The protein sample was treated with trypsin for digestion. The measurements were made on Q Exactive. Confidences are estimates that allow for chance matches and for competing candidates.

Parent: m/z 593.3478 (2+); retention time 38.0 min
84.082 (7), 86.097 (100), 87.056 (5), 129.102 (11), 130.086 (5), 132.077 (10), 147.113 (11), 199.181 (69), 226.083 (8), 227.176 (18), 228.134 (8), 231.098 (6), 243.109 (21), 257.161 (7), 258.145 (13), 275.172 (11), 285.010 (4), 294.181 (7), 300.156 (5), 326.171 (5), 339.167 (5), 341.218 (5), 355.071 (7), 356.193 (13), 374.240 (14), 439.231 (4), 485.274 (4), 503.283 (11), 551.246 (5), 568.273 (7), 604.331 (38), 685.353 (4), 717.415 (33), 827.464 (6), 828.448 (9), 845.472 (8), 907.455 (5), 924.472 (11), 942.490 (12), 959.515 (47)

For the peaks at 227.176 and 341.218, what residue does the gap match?
Taking the difference yields 114.042, in agreement with asparagine (N), residue mass 114.043.

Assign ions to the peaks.
ion	m/z
imm. K-NH3	84.08
imm. L/I	86.10
imm. N	87.06
y1-H2O	129.10
y1-NH3	130.09
y1	147.11
a2	199.18
b2	227.18
IN internal	228.13
TE internal	231.10
NQ internal	243.11
y2-H2O	257.16
y2-NH3	258.15
y2	275.17
b3	341.22
INQ internal	356.19
y3	374.24
y4-H2O	485.27
y4	503.28
y5	604.33
y6	717.42
y7-H2O	827.46
y7-NH3	828.45
y7	845.47
y8-NH3	942.49
y8	959.52

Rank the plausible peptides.
LINQLTEVQK
Confidence: confident